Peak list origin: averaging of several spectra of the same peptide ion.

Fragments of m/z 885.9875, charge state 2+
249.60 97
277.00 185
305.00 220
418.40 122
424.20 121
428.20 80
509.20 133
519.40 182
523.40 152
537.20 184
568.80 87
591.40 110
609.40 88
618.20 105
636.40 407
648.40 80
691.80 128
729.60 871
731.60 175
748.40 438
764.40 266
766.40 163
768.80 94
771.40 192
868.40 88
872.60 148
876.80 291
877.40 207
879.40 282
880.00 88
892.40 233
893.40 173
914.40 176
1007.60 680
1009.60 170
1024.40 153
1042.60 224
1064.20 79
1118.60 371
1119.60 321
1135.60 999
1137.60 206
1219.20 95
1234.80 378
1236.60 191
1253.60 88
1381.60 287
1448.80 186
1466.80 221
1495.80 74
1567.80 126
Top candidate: YILFVQDYPLTITGK (prob. 99%)
PTMs: none | Molecular formula: C86H131N17O23 | Protein: Medium-chain acyl-CoA ligase ACSF2, mitochondrial (acsf2, Q0P4F7) | Protein's organism: Danio rerio | Stretches of unproven order: Y1-I2, P9-L10, G14-K15
Matched peaks:
277.00  b2
305.00  y3
418.40  y4
509.20  a4
519.40  y5
537.20  b4
618.20  b5-H2O or y11(2+)
636.40  b5
729.60  y7
748.40  y13(2+)
764.40  b6
876.80  p-H2O(2+)
879.40  b7
892.40  y8
1007.60  y9
1024.40  b8-H2O
1042.60  b8
1118.60  y10-NH3
1119.60  y10-NH3+i
1135.60  y10
1234.80  y11
1381.60  y12
1448.80  b12-H2O
1466.80  b12
1567.80  b13

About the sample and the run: Sample origin: Danio rerio. Fragmentation method: CID. Low-resolution MS/MS; allow 0.5 m/z on fragment masses.